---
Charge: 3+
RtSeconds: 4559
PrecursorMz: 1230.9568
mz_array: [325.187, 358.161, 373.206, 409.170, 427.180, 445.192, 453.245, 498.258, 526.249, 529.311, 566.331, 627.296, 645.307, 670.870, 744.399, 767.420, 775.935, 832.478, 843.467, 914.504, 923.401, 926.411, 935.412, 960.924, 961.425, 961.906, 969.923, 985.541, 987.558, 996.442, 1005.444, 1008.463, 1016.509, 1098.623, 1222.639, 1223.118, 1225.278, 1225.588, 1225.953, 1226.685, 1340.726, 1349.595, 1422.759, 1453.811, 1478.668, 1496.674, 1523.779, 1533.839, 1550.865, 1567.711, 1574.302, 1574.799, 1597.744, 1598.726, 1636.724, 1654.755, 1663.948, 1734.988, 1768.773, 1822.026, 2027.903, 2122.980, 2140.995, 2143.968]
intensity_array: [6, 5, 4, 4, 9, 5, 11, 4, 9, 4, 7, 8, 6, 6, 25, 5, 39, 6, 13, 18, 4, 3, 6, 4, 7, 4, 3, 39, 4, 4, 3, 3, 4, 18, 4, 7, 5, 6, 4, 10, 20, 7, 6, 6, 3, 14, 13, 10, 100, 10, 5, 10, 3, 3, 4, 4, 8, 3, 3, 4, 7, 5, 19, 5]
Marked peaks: internal PIN 325.19; b3 358.16; y3 373.21; b4-H2O 427.18; b4 445.19; internal PINQ 453.25; b5-H2O 526.25; y4 529.31; internal PINQI 566.33; b6-H2O 627.30; b6 645.31; y12++ 670.87; y6 744.40; y14-NH3++ 767.42; y14++ 775.94; y15++ 832.48; y7 843.47; y8 914.50; b16-H2O++ 926.41; b16++ 935.41; b17-H2O++ 969.92; y9 985.54; b18-H2O++ 1005.44; b9 1008.46; y10 1098.62; precursor-NH3+++ 1225.28; y11 1226.69; y12 1340.73; b11 1349.60; y13 1453.81; b12-H2O 1478.67; b12 1496.67; y27++ 1523.78; y14-NH3 1533.84; y14 1550.87; b13 1567.71; y28++ 1574.30; y28++ iso1 1574.80; b14-H2O 1636.72; b14 1654.76; y15 1663.95; y16 1734.99; b15 1768.77; y17 1822.03; b18 2027.90; b19-H2O 2122.98; b19 2141.00
Putative peptide: EVESVTPEHC[Nethylmaleimide]IFASNTSALPINQIAAVSQRPEK (confidence 99%)
Mods: N-ethylmaleimide on C10; Monoisotopic mass: 3689.8359 Da; Mass error: +3.4 ppm; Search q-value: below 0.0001; Source protein: Trifunctional enzyme subunit alpha, mitochondrial (Hadha, Q64428); Residues: 461-493; Order taken from the database: E1-E3, P7-H9, C10-I11, S28-Q29, P31-K33

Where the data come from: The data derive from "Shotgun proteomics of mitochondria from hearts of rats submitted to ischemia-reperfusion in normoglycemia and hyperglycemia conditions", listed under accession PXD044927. Sample origin: Rattus norvegicus. Study of how hyperglycemia affects heart sensitivity to ischemia-reperfusion. Isolated rat hearts were perfused ex vivo with normoglycemic or hyperglycemic Krebs-Henseleit buffer and submitted to ischemia-reperfusion, and cardiac mitochondria were analysed by label-free shotgun proteomics. The sample: material: cardiac mitochondria; treatment: ex vivo ischemia-reperfusion; medium: hyperglycemic Krebs-Henseleit buffer. Peptides were produced with trypsin as the protease. Instrument = Q Exactive HF.